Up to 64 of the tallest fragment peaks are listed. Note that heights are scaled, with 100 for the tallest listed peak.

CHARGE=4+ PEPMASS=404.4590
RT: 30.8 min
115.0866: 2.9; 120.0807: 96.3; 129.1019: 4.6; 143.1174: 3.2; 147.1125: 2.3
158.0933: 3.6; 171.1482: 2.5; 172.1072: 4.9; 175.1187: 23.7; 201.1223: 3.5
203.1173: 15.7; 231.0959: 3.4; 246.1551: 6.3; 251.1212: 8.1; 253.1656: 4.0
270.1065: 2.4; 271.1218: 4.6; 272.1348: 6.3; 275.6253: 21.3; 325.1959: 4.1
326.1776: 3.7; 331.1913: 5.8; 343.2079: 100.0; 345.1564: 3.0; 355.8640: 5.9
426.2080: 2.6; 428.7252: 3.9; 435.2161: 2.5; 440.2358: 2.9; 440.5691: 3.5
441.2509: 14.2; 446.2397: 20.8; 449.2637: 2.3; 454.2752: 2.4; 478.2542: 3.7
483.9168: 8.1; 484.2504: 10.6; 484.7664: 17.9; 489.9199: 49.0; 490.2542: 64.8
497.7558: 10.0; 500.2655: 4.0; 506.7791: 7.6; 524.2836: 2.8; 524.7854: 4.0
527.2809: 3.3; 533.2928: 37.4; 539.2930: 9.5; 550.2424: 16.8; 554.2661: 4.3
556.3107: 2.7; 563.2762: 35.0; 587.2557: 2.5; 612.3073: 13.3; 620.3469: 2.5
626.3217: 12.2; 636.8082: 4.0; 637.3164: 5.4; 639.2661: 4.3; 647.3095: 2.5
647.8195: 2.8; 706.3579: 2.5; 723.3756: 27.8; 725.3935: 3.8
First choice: FMRDPSLRPGDPAR
Conf.: almost certain, 99%
Modified residues: none; Chemical formula: C69H111N23O20S; Theoretical neutral mass: 1613.8096 Da; Mass error: -1.7 ppm; Backbone bonds with an ion: 10 of 13; Organism: Homo sapiens; Observed mass: 1613.807 Da; Order not shown by the fragments: L7-R8, P9-D11
Peak annotations:
115.0866: 2.9 "unknown"; 120.0807: 96.3 "immonium F"; 129.1019: 4.6 "unknown"; 143.1174: 3.2 "unknown"; 147.1125: 2.3 "unknown"
158.0933: 3.6 "y1-NH3"; 171.1482: 2.5 "unknown"; 172.1072: 4.9 "y3²⁺"; 175.1187: 23.7 "y1"; 201.1223: 3.5 "int SL"
203.1173: 15.7 "unknown"; 231.0959: 3.4 "unknown"; 246.1551: 6.3 "y2"; 251.1212: 8.1 "a2"; 253.1656: 4.0 "unknown"
270.1065: 2.4 "int PGD"; 271.1218: 4.6 "unknown"; 272.1348: 6.3 "int RD"; 275.6253: 21.3 "b4²⁺"; 325.1959: 4.1 "y3-H2O"
326.1776: 3.7 "y3-NH3"; 331.1913: 5.8 "unknown"; 343.2079: 100.0 "y3"; 345.1564: 3.0 "unknown"; 355.8640: 5.9 "y10³⁺"
426.2080: 2.6 "int RPGD"; 428.7252: 3.9 "unknown"; 435.2161: 2.5 "b3"; 440.2358: 2.9 "unknown"; 440.5691: 3.5 "unknown"
441.2509: 14.2 "y8²⁺"; 446.2397: 20.8 "y12³⁺"; 449.2637: 2.3 "unknown"; 454.2752: 2.4 "int PSLR"; 478.2542: 3.7 "unknown"
483.9168: 8.1 "unknown"; 484.2504: 10.6 "unknown"; 484.7664: 17.9 "y9²⁺"; 489.9199: 49.0 "y13³⁺"; 490.2542: 64.8 "y13³⁺ iso1"
497.7558: 10.0 "unknown"; 500.2655: 4.0 "unknown"; 506.7791: 7.6 "unknown"; 524.2836: 2.8 "y10-H2O²⁺"; 524.7854: 4.0 "unknown"
527.2809: 3.3 "unknown"; 533.2928: 37.4 "y10²⁺"; 539.2930: 9.5 "unknown"; 550.2424: 16.8 "b4"; 554.2661: 4.3 "unknown"
556.3107: 2.7 "unknown"; 563.2762: 35.0 "unknown"; 587.2557: 2.5 "unknown"; 612.3073: 13.3 "y6"; 620.3469: 2.5 "unknown"
626.3217: 12.2 "unknown"; 636.8082: 4.0 "b11²⁺"; 637.3164: 5.4 "unknown"; 639.2661: 4.3 "unknown"; 647.3095: 2.5 "unknown"
647.8195: 2.8 "unknown"; 706.3579: 2.5 "unknown"; 723.3756: 27.8 "unknown"; 725.3935: 3.8 "unknown"

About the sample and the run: The sample was prepared from Homo sapiens. Fragmented using HCD.